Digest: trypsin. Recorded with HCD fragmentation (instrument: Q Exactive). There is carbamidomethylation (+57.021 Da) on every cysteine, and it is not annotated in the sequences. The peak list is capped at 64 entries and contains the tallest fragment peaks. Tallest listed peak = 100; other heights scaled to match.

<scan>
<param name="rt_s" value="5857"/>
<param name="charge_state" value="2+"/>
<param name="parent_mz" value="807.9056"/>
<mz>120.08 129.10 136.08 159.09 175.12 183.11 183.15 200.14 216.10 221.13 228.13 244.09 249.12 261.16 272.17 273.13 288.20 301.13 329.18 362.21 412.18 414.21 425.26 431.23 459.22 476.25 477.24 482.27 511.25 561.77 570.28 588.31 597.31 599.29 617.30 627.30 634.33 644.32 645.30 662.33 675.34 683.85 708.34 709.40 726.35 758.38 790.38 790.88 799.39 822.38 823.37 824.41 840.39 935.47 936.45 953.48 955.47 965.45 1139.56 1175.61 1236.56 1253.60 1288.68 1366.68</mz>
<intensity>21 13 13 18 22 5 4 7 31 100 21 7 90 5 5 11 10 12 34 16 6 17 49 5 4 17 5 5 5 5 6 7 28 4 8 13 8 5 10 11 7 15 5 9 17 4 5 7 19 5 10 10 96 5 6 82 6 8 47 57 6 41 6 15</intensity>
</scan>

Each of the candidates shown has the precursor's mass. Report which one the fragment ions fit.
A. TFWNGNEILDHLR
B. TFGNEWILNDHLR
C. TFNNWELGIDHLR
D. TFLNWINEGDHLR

TFLNWINEGDHLR, candidate D. The counts of b and y ions that match are 6 for A, 6 for B, 6 for C and 18 for D.

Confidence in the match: confident, 99%
What each peak is: 175.12 y1+, 288.20 y2+, 425.26 y3+, 597.31 y5+, 726.35 y6+, 840.39 y7+, 953.48 y8+, 477.24 y8++, 1139.56 y9+, 570.28 y9++, 1253.60 y10+, 627.30 y10++, 1366.68 y11+, 683.85 y11++, 249.12 b2+, 362.21 b3+, 476.25 b4+, 662.33 b5+, 708.34 y6-H2O+, 822.38 y7-H2O+, 823.37 y7-NH3+, 935.47 y8-H2O+, 936.45 y8-NH3+, 561.77 y9-NH3++, 1236.56 y10-NH3+, 675.34 y11-NH3++, 459.22 b4-NH3+, 644.32 b5-H2O+, 645.30 b5-NH3+, 758.38 b6-NH3+, 221.13 a2+, 634.33 a5+, 799.39 prec-NH3++, 200.14 internal LN-CO, 216.10 internal NE-CO, 228.13 internal LN, 244.09 internal NE, 261.16 internal FL, 273.13 internal NW-CO, 301.13 internal NW, 414.21 internal LNW, 120.08 immonium F, 159.09 immonium W